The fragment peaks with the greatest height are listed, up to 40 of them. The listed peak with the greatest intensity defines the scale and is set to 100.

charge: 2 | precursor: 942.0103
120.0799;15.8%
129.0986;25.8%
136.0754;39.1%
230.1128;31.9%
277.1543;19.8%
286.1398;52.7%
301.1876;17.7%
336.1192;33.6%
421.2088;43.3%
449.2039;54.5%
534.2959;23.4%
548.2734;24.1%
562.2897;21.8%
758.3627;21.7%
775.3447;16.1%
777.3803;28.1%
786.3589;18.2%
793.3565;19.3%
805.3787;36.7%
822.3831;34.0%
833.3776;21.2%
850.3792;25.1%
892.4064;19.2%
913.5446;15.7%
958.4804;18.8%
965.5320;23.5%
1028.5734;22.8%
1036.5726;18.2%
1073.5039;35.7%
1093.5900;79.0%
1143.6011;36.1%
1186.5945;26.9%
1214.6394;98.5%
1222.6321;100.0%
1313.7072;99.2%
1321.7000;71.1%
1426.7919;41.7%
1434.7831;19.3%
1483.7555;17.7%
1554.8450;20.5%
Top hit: TAGVQIVADDLTVTNPLR, probability 90%
Chemical formula: C81H139N23O28
Mass error: -5.3 ppm
Matched intensity: 30%
Bonds covered: 8 of 17
Measured neutral mass: 1882.006 Da
Peak labels:
230.1128,b3
286.1398,internal-VAD
913.5446,y8
1028.5734,y9
1143.6011,y10
1214.6394,y11
1313.7072,y12
1426.7919,y13
1554.8450,y14

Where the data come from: The proteins had been digested by trypsin.